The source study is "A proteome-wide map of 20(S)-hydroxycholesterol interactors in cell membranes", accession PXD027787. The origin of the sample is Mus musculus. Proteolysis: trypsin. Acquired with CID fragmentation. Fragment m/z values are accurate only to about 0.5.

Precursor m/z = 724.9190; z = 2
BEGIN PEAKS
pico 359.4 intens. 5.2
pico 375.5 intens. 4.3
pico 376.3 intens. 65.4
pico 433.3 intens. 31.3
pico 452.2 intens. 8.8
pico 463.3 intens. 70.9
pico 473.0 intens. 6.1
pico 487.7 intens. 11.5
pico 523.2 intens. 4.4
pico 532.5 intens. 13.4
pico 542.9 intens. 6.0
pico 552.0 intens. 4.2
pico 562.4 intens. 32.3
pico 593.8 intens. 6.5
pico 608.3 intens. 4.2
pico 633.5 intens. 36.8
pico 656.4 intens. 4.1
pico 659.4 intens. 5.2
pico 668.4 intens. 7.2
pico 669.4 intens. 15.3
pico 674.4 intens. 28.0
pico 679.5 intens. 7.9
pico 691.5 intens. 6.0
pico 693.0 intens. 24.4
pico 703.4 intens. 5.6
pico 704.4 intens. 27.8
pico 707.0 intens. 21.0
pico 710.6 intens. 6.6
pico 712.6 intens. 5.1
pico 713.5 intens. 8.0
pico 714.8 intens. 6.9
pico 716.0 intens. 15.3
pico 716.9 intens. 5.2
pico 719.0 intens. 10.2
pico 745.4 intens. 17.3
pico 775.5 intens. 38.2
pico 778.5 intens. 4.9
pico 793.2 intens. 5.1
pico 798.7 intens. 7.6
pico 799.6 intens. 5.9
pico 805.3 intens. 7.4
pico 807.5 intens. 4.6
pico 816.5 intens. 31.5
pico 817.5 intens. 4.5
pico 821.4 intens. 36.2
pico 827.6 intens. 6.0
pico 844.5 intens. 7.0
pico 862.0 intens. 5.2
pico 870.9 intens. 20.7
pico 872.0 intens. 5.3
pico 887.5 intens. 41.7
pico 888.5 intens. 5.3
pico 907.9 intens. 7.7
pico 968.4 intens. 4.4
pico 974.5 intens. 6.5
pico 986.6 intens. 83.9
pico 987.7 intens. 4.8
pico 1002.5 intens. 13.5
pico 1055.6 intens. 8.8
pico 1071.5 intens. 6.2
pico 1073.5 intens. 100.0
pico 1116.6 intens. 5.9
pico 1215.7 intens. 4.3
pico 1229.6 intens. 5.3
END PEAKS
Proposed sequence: DFLAGGIAAAVSK[TMT6plex] - high
Chemical formula: C63[13C]4H110N15[15N]O19
Calculated mass: 1447.8238 Da
Matched intensity: 61%
Residues the ladder does not order: D1-F2, L3-A4, G5-I7
Annotated peaks: b12 or y10 = 1073.5, b11 = 986.6, y2 = 463.3, y1 = 376.3, b10 = 887.5, y6 = 775.5, y4 = 633.5, y3 = 562.4, b9 = 816.5, b7 = 674.4, y5 = 704.4, b8 = 745.4, precursor-H2O(2+) = 716.0, y9 = 1002.5, b12-H2O or y10-H2O = 1055.6, y11(2+) = 593.8, b11 13C = 987.7, b9 13C = 817.5, b7-H2O = 656.4